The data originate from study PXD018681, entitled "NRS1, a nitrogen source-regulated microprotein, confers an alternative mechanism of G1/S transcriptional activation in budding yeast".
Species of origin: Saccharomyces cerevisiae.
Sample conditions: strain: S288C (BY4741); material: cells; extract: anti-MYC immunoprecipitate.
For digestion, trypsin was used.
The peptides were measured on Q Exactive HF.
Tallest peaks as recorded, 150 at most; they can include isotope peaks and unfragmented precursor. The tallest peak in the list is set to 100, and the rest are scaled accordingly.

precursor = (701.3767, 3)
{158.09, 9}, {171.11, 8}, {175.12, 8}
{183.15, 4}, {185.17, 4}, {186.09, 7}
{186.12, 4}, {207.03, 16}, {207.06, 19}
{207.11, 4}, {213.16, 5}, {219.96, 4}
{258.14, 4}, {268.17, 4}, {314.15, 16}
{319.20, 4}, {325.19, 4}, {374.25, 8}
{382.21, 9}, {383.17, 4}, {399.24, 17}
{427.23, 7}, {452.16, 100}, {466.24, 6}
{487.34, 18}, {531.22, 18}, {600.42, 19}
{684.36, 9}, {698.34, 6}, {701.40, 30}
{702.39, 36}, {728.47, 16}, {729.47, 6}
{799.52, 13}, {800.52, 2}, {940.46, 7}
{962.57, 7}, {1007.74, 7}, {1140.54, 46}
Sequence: NAQAQREAAAEYAQLLAKR (very strong)
Calculated monoisotopic mass: 2101.1028 Da | Mass error: +2.6 ppm | Cleavages seen: 10 of 18 | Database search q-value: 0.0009
Explained peaks:
- b11, 1140.54
- y5, 600.42
- y4, 487.34
- y6, 728.47
- b3, 314.15
- y7, 799.52
- a2, 158.09
- y3, 374.25
- y1, 175.12
- b2, 186.09
- y8, 962.57
- b9, 940.46
- y6 M+1, 729.47
- y7 M+1, 800.52